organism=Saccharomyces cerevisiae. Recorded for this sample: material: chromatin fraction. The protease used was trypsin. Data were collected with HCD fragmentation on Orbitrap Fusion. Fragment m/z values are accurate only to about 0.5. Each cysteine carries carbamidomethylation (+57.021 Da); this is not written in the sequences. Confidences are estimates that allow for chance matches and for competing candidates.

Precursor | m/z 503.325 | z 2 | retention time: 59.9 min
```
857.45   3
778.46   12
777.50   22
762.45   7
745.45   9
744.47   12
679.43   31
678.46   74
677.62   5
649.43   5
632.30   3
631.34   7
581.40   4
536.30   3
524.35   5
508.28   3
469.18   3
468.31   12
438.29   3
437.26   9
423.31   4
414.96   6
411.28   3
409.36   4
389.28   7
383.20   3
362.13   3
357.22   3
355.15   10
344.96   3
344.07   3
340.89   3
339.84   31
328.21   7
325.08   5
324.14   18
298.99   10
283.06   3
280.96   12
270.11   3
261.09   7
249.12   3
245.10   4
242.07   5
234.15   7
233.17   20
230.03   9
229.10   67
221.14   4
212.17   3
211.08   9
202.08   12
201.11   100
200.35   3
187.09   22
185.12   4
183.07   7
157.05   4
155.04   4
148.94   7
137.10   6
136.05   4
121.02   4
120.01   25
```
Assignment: DIVPILLSK[Label:13C(6)15N(2)]
Confidence: 99%
Alternative assignments: none
Calculated mass: 1004.6361 Da | Matched intensity: 57% | Bonds covered: 7 of 8 | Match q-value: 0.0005 | Taxon: Saccharomyces cerevisiae | Measured neutral mass: 1004.635 Da | Residues the ladder does not order: D1-I2
Fragment ions:
201.11  a2
678.46  y6
229.10  b2
339.84  y6^2
679.43  y6+i
777.50  y7
778.46  y7+i
468.31  y4
355.15  y3
211.08  b2-18
328.21  b3
389.28  y7^2
137.10  y1-18
242.07  y2
155.04  y1
581.40  y5
469.18  y4+i